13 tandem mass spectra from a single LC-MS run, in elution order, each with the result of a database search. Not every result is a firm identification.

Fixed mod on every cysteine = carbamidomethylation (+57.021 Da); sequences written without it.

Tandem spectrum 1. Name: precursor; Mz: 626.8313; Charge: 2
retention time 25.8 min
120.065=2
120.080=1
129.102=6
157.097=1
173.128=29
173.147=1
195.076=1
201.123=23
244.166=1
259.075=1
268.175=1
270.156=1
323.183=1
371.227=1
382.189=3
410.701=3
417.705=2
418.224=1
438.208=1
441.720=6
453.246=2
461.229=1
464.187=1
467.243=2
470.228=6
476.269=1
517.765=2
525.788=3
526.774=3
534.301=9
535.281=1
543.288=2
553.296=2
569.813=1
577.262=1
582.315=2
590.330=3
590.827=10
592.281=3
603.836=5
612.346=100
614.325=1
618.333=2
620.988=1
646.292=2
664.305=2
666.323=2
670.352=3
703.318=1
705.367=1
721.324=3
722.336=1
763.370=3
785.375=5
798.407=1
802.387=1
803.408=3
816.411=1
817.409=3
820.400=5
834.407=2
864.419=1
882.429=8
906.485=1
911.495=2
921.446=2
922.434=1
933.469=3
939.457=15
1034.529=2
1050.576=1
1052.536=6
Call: TVIGPDGHKEVT - 0.99
Calculated monoisotopic mass: 1251.6459 Da
Share of listed intensity explained: 37%
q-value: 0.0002
Order taken from the database: T1-V2, G7-H8
Peak identities:
- a2, 173.128
- b2, 201.123
- y9, 939.457
- y8, 882.429
- y8^2, 441.720
- y10, 1052.536
- y9^2, 470.228
- y7, 785.375
- y10^2, 526.774
- y6, 670.352
- y9-H2O, 921.446
- y1, 120.065
- b9^2, 453.246
- b10^2, 517.765
- int(PDGHKE), 664.305
- b10, 1034.529
- y4, 476.269
- int(GHK), 323.183
- b4, 371.227
- y8-H2O, 864.419
- y9-NH3, 922.434
- int(DGHK), 438.208
- y9-H2O^2, 461.229

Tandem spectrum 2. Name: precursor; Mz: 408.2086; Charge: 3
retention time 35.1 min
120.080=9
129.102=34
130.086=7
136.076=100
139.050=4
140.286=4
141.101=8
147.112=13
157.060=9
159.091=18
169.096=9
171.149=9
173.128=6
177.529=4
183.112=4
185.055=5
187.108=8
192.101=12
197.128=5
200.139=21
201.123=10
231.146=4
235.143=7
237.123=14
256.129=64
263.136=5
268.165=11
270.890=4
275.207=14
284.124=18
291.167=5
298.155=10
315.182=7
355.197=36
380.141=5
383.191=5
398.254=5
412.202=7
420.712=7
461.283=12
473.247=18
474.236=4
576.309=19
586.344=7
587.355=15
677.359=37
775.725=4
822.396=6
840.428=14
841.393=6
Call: SD(-18.01)VVYTDWKK - 0.45; alternatively S(-18.01)DVVYTDWKK - 0.45
Peak identities for the leading candidate:
- immonium Y, 136.076
- a3, 256.129
- y5, 677.359
- a4, 355.197
- y1-H2O, 129.102
- y4, 576.309
- b3, 284.124
- immonium W, 159.091
- y2, 275.207
- y6, 840.428
- y1, 147.112
- y3, 461.283
- a2, 157.060
- int(WK), 315.182
- y1-NH3, 130.086
- int(VY-CO), 235.143
- y6-NH3^2, 412.202
- y6^2, 420.712
- b4, 383.191
- b2, 185.055
- int(YTD), 380.141
- int(VY), 263.136
- y3^2, 231.146

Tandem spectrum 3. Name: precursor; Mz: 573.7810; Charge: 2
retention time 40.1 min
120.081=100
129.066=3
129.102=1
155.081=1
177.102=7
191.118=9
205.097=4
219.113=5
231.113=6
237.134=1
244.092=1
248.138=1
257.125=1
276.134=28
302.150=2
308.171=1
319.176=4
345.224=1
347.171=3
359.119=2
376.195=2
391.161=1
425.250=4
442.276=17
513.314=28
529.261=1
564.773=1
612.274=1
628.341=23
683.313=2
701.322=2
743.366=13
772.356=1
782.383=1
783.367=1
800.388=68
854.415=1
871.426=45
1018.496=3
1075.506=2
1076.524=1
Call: AGFAGDDAPRAV - 0.99
Calculated monoisotopic mass: 1145.5465 Da
Share of listed intensity explained: 94%
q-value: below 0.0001
Order taken from the database: R10-V12
Peak identities:
- immonium F, 120.081
- y8, 800.388
- y9, 871.426
- y5, 513.314
- b3, 276.134
- y6, 628.341
- y4, 442.276
- y7, 743.366
- int(FA-CO), 191.118
- int(GF-CO), 177.102
- int(FA), 219.113
- y4-NH3, 425.250
- int(GF), 205.097
- a4, 319.176
- b4, 347.171
- b2, 129.066
- y10, 1018.496
- y11, 1075.506
- int(AGDD), 359.119
- int(AGD), 244.092
- y8-H2O, 782.383
- y3, 345.224
- y11-H2O^2, 529.261
- p-H2O^2, 564.773
- a3, 248.138
- int(FAGD), 391.161
- y8-NH3, 783.367

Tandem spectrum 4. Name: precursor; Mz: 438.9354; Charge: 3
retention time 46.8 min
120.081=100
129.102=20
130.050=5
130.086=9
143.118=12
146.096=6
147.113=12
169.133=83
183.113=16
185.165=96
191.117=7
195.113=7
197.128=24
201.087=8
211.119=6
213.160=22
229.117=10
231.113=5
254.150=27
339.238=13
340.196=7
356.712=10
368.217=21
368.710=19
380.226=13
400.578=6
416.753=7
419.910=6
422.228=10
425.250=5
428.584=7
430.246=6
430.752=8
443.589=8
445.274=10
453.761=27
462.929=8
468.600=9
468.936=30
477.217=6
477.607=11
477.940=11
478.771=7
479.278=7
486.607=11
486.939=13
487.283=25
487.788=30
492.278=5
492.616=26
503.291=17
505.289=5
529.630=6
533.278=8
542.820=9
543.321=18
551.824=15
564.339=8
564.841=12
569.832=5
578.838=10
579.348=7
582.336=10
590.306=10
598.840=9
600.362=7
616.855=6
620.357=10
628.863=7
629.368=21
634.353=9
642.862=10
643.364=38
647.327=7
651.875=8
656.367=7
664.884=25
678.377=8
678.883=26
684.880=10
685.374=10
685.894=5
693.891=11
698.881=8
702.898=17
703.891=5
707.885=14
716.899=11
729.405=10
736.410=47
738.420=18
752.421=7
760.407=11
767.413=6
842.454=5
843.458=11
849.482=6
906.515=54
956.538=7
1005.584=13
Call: VIPVGIGPHANLK - 0.99
Calculated monoisotopic mass: 1313.7820 Da
Share of listed intensity explained: 29%
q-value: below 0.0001
Order taken from the database: V1-I2, A10-L12
Peak identities:
- a2, 185.165
- y9, 906.515
- y7, 736.410
- y9^2, 453.761
- int(PVG), 254.150
- b2, 213.160
- y11^3, 368.217
- y1-H2O, 129.102
- y7^2, 368.710
- y10^2, 503.291
- y11^2, 551.824
- y10, 1005.584
- y1, 147.113
- y4, 445.274
- y5, 582.336
- y1-NH3, 130.086
- y6^2, 340.196
- y8^2, 425.250

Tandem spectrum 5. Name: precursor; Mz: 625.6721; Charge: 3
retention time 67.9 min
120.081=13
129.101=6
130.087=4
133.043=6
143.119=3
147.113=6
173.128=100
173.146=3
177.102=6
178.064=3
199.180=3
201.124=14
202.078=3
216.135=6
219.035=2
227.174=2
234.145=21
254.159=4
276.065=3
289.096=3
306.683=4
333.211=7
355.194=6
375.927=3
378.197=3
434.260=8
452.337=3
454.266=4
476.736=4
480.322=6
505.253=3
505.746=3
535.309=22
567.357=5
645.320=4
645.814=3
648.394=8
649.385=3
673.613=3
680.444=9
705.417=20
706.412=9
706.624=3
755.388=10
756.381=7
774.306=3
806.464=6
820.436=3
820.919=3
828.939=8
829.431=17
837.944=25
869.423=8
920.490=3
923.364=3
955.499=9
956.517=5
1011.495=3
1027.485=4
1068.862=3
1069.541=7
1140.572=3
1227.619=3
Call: SLPRIICDNTGITTVSK - 0.99
Calculated monoisotopic mass: 1873.9931 Da
Share of listed intensity explained: 71%
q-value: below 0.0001
Order taken from the database: S1-L2, P3-I5, C7-D8
Peak identities:
- a2, 173.128
- y15^2, 837.944
- y5, 535.309
- y2, 234.145
- y7, 705.417
- y15-NH3^2, 829.431
- b2, 201.124
- int(PRIICD), 755.388
- b6, 680.444
- b8, 955.499
- y4, 434.260
- y6, 648.394
- y15-H2O^2, 828.939
- y3, 333.211
- b9, 1069.541
- y8, 806.464
- y1-H2O, 129.101
- y1, 147.113
- y2-H2O, 216.135
- immonium C(cam), 133.043
- b5, 567.357
- int(PR), 254.159
- y1-NH3, 130.087
- int(II-CO), 199.180
- b11, 1227.619
- int(CD), 276.065
- y12-H2O^2, 645.814
- y9, 920.490
- int(II), 227.174

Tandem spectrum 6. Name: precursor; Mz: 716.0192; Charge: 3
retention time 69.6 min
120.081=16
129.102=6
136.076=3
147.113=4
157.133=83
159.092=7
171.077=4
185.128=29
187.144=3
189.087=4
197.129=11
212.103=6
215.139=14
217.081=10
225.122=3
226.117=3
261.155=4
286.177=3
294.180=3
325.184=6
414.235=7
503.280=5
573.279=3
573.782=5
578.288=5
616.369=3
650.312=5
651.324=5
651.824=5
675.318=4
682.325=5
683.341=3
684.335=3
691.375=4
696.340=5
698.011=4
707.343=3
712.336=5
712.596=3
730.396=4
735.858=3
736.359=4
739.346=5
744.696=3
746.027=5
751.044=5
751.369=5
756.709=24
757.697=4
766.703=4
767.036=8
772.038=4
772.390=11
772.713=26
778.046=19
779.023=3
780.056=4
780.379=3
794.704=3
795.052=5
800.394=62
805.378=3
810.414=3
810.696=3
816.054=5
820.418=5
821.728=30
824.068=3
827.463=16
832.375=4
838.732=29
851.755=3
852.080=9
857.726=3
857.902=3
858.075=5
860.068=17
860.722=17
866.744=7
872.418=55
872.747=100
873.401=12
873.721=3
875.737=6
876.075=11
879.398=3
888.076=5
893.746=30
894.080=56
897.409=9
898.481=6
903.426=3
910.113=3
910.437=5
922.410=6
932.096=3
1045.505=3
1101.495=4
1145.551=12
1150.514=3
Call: GKDATNVGDEGGFAPNILENK - 0.45
Peak identities:
- immonium F, 120.081
- y7, 827.463
- y7^2, 414.235
- y1-H2O, 129.102
- y4, 503.280
- y2, 261.155
- b12, 1101.495
- y1, 147.113
- y6, 730.396
- y5, 616.369
- y15^2, 780.379

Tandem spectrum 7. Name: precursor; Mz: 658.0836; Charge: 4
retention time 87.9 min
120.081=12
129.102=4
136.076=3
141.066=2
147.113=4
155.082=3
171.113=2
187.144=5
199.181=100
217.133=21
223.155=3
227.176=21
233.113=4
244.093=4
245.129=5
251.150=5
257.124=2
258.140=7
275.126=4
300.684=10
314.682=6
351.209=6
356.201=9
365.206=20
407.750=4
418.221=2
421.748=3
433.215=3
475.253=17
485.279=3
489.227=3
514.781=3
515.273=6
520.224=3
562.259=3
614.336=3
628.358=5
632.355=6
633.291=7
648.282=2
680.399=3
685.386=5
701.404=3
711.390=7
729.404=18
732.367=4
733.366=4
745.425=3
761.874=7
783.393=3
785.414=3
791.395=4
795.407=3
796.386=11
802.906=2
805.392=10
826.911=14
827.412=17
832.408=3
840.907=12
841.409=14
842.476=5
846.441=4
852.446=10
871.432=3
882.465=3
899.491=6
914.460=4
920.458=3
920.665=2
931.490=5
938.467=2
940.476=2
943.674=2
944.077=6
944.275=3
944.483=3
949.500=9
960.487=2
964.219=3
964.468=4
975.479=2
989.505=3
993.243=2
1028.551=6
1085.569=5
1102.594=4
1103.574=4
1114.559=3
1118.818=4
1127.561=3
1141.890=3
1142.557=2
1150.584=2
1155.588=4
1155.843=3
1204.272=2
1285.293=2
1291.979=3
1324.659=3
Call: Q(-17.03)RHDGAFLIRESESAPGDFSLSVK - 0.25
Peak identities:
- y9^2, 475.253
- b15^2 iso1, 841.409
- immonium F, 120.081
- b15^2, 840.907
- b14-H2O^2, 796.386
- y8, 852.446
- b14^2, 805.392
- y9, 949.500
- b13^2, 761.874
- y9-H2O, 931.490
- y1-H2O, 129.102
- y1, 147.113
- y6, 680.399
- b4, 520.224
- b6, 648.282

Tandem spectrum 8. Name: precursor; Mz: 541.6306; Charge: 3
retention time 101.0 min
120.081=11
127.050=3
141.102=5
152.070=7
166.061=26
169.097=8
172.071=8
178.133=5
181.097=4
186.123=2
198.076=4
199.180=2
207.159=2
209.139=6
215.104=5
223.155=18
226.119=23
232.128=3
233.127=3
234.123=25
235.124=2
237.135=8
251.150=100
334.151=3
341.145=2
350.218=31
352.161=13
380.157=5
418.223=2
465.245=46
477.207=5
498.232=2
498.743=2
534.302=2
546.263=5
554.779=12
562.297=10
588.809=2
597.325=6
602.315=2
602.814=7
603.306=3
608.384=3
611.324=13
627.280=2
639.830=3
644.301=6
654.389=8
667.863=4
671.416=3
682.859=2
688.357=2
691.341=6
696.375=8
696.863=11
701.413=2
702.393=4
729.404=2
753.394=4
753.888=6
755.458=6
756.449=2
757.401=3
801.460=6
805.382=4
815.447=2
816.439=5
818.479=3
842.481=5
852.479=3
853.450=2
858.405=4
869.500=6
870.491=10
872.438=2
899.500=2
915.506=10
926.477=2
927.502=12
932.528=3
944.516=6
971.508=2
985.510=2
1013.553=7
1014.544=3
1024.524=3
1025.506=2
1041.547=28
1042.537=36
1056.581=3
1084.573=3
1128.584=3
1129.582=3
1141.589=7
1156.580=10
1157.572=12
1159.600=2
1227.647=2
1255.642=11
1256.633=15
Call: LHVDPENFRLLGNV - 0.90
Calculated monoisotopic mass: 1621.8576 Da
Share of listed intensity explained: 51%
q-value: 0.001
Order taken from the database: L1-H2
Peak identities:
- b2, 251.150
- b4, 465.245
- b3, 350.218
- a2, 223.155
- y11-NH3, 1256.633
- int(HVD), 352.161
- b10^2, 611.324
- b9^2, 554.779
- y11-H2O, 1255.642
- immonium F, 120.081
- y8-NH3, 915.506
- b5, 562.297
- int(GN), 172.071
- int(HV), 237.135
- y6-NH3, 654.389
- b12^2, 696.375
- b10-NH3^2, 602.814
- y10-NH3, 1141.589
- y7-NH3, 801.460
- int(HV-CO), 209.139
- b6, 691.341
- b9-NH3^2, 546.263
- y2-NH3, 215.104
- b13^2, 753.394
- b7, 805.382
- b11^2, 667.863
- y7, 818.479
- y2, 232.128
- int(PENFRL), 757.401
- y8, 932.528
- b4^2, 233.127
- y6, 671.416
- b10-H2O^2, 602.315
- int(PEN), 341.145
- a5, 534.302

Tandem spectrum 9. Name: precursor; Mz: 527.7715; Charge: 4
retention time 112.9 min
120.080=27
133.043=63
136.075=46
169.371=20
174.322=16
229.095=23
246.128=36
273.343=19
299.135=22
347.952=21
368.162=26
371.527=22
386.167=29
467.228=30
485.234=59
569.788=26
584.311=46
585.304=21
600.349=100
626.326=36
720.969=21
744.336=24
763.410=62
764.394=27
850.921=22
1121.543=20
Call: SGT(-18.01)ASVVCLLNNFYPREAK - 0.35; alternatively SGTAS(-18.01)VVCLLNNFYPREAK - 0.30; alternatively S(-18.01)GTASVVCLLNNFYPREAK - 0.25
Peak identities for the leading candidate:
- y5, 600.349
- immonium C(cam), 133.043
- y6, 763.410
- b6, 485.234
- immonium Y, 136.075
- b7, 584.311
- y10^2, 626.326
- b6-H2O, 467.228
- b5, 386.167
- immonium F, 120.080
- b5-H2O, 368.162
- y9^2, 569.788
- b8, 744.336
- int(NN), 229.095
- b4, 299.135
- y9-NH3, 1121.543

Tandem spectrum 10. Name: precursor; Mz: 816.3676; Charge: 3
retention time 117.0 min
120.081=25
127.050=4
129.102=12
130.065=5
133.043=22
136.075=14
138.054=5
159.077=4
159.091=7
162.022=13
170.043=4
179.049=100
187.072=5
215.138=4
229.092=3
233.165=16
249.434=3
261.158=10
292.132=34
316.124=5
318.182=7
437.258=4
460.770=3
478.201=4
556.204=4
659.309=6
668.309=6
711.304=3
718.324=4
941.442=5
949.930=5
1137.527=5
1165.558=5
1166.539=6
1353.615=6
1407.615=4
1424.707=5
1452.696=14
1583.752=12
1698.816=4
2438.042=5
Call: LFGFCPTRADSTVMGGNSAGELC - 0.90
Calculated monoisotopic mass: 2446.0716 Da
Share of listed intensity explained: 71%
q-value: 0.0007
Order taken from the database: L1-F2, F4-D10, S11-T12, G15-S18, G20-E21
Peak identities:
- y1, 179.049
- y2, 292.132
- immonium F, 120.081
- immonium C(cam), 133.043
- a2, 233.165
- b13, 1452.696
- b14, 1583.752
- b2, 261.158
- b3, 318.182
- b12-H2O^2, 668.309
- b12, 1353.615
- int(AD), 187.072
- b10, 1165.558
- a13, 1424.707
- b18^2, 949.930
- int(GGNS), 316.124
- int(SA), 159.077
- y4, 478.201
- b13-NH3^2, 718.324
- int(GGN), 229.092

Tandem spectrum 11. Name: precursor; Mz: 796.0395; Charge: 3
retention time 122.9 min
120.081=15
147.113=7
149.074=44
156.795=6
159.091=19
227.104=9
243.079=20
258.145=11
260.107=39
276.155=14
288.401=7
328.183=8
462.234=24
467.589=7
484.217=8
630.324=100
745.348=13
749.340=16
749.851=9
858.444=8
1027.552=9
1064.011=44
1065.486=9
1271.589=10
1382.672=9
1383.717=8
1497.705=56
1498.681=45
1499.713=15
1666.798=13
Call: MQPEEDWDRDLLLDPAWEK - 0.90
Calculated monoisotopic mass: 2385.0947 Da
Share of listed intensity explained: 53%
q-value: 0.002
Order taken from the database: M1-Q2, P3-L12, P15-A16
Peak identities:
- y5, 630.324
- y17^2, 1064.011
- b2, 260.107
- y3, 462.234
- b2-NH3, 243.079
- immonium W, 159.091
- y2, 276.155
- y6, 745.348
- y2-H2O, 258.145
- int(PE), 227.104
- int(PAWE), 484.217
- y7, 858.444
- y1, 147.113

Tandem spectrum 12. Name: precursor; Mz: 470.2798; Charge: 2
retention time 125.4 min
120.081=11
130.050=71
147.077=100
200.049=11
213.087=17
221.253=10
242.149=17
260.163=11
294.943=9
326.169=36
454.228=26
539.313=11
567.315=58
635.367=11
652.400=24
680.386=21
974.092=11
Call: unidentified

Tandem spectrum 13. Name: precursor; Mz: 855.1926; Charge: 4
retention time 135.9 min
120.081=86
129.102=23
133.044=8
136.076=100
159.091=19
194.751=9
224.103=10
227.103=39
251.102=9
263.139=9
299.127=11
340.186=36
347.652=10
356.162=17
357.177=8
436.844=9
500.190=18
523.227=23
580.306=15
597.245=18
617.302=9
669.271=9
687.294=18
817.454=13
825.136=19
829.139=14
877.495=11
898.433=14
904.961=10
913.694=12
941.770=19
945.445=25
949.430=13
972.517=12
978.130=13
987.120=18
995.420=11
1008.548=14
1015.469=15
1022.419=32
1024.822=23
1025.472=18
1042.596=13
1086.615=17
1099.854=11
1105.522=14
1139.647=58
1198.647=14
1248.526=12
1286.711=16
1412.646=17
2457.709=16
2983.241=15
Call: THTCPPCPAPELLGGPSVFLFPPKPKDTLMI - 0.90
Calculated monoisotopic mass: 3416.7335 Da
Share of listed intensity explained: 36%
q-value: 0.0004
Order taken from the database: T1-C4, C7-A9, P10-E11, G14-L20, P23-K24, P25-L29, M30-I31
Peak identities:
- immonium F, 120.081
- y10, 1139.647
- int(PEL), 340.186
- b9, 1022.419
- b4, 500.190
- b5, 597.245
- y11, 1286.711
- y22^2, 1198.647
- y7, 817.454
- y9, 1042.596
- y18^2, 972.517
- b11, 1248.526
- b5^2, 299.127
- b6^2, 347.652
- y2, 263.139
- immonium C(cam), 133.044

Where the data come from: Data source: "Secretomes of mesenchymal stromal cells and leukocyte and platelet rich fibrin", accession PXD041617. The sample analysed here came from Homo sapiens. Conditioned media (48 h supplement-free culture or L-PRF), 3 kDa ultrafiltration, BCA assay, 10 µg protein trypsin digested; 0.5 µg peptides on Ultimate 3000 nano-LC with Orbitrap Exploris 480, label-free quantitation. Recorded for this sample: material: L-PRF conditioned medium; extract: conditioned medium, 3 kDa ultrafiltration. Cleaved with trypsin. Fragmentation was done with HCD.